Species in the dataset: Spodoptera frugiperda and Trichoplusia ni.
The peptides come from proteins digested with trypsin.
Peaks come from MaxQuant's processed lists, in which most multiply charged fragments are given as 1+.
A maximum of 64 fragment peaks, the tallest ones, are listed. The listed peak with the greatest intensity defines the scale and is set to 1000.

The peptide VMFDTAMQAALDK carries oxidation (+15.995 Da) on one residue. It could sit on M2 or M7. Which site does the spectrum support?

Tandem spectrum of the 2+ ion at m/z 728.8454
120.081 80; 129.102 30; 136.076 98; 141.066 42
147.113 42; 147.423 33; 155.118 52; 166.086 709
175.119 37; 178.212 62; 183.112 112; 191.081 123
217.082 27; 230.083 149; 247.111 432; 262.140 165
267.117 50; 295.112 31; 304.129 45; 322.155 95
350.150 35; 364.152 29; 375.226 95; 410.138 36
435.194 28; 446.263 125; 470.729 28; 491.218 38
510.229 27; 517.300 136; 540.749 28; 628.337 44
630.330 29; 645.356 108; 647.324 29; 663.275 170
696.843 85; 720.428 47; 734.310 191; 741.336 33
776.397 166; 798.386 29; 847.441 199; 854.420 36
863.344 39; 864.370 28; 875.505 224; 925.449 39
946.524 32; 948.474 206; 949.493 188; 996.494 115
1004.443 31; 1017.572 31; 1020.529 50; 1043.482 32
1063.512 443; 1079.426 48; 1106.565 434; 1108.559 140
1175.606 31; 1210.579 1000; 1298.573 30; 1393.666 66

b2 at 247.111, y10 at 1063.512 and y11 at 1210.579: consistent with M2, not with M7. The modification is placed on M2, which gives VM(ox)FDTAMQAALDK.

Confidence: 99%
Ion assignments:
y11	1210.579
y10	1063.512
b2	247.111
y8	847.441
b6-H2O	663.275
y7	776.397
y2	262.140
y5	517.300
y4	446.263
b2-CH4SO	183.112
y6	645.356
y3	375.226
p-CH4SO++	696.843
F immonium	120.081
internal-M(ox)F-CO	267.117
y6-NH3	628.337
y1	147.113
internal-M(ox)FD	410.138
internal-M(ox)F	295.112
y1-H2O	129.102
internal-FDT	364.152
internal-DT	217.082